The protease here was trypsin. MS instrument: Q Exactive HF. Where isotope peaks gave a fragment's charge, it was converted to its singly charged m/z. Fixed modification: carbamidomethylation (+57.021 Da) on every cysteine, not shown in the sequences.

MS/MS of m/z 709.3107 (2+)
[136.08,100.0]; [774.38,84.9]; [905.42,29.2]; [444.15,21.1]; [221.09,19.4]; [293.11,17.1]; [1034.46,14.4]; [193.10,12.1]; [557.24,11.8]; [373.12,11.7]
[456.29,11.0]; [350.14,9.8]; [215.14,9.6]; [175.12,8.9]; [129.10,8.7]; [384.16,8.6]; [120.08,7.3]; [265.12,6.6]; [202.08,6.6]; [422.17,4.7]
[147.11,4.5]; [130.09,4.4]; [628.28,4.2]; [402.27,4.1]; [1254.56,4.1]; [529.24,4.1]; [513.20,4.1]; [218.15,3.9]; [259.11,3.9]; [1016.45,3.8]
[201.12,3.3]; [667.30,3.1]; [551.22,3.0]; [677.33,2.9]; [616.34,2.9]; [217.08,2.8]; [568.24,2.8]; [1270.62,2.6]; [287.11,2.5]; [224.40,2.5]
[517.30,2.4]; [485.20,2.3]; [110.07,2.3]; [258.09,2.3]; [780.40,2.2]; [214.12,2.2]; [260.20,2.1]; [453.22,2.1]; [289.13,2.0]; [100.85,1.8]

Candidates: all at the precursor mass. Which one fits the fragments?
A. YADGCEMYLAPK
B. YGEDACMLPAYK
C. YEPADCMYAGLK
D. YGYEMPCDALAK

Answer: D
b and y ions matched: 3 for A, 4 for B, 4 for C and 13 for D.

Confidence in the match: 99%
Peak labels: y1 147.11 | y2 218.15 | y4 402.27 | y5 517.30 | y6 677.33 | y7 774.38 | y8 905.42 | y8 2+ 453.22 | y9 1034.46 | y11 1254.56 | b2 221.09 | b3 384.16 | b4 513.20 | y1-H2O 129.10 | y1-NH3 130.09 | y2-NH3 201.12 | y9-H2O 1016.45 | a2 193.10 | a4 485.20 | YE-CO internal 265.12 | YE internal 293.11 | GYE internal 350.14 | PCD internal 373.12 | PCDA internal 444.15 | PCDAL internal 557.24 | PCDALA internal 628.28 | immonium Y 136.08